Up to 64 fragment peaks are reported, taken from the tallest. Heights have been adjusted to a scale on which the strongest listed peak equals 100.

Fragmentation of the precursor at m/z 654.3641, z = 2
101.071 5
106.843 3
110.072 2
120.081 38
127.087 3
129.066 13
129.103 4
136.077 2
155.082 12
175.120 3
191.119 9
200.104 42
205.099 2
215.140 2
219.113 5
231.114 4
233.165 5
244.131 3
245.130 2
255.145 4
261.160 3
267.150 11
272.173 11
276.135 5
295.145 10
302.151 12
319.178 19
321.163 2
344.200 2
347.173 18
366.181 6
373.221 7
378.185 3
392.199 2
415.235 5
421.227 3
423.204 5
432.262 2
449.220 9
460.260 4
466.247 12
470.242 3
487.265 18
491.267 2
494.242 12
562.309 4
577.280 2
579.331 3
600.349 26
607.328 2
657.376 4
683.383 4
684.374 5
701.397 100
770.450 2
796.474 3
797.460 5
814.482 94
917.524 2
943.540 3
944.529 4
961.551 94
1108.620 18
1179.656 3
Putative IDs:
- GAAFFITLNTPR [confident]
Modifications: none | Precursor error: +7.9 ppm | Cleavages seen: 10 of 11 | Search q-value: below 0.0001 | Source protein: histidine kinase (DVU_0013, Q72G47) | Protein positions: 585-596 | Measured neutral mass: 1306.714 Da | Order taken from the database: G1-A2
Assignments: 175.120 (y1), 272.173 (y2), 373.221 (y3), 487.265 (y4), 600.349 (y5), 701.397 (y6), 814.482 (y7), 961.551 (y8), 1108.620 (y9), 1179.656 (y10), 129.066 (b2), 200.104 (b3), 347.173 (b4), 494.242 (b5), 607.328 (b6), 255.145 (y2-NH3), 470.242 (y4-NH3), 683.383 (y6-H2O), 684.374 (y6-NH3), 796.474 (y7-H2O), 797.460 (y7-NH3), 943.540 (y8-H2O), 944.529 (y8-NH3), 101.071 (a2), 319.178 (a4), 466.247 (a5), 579.331 (a6), 191.119 (internal-AF-CO), 215.140 (internal-IT), 219.113 (internal-AF), 233.165 (internal-FI-CO), 261.160 (internal-FI), 267.150 (internal-FF-CO), 295.145 (internal-FF), 366.181 (internal-AFF), 120.081 (F immonium)

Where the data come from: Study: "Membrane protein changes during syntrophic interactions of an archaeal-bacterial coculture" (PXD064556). Species listed for the study: Nitratidesulfovibrio vulgaris str. Hildenborough and Methanococcus maripaludis S2. The sample: material: whole cells; medium: CCMA medium, anaerobic, 37 °C; time: stationary phase. Protease used: trypsin. MS2 spectra: HCD, acquired on Orbitrap Exploris 480.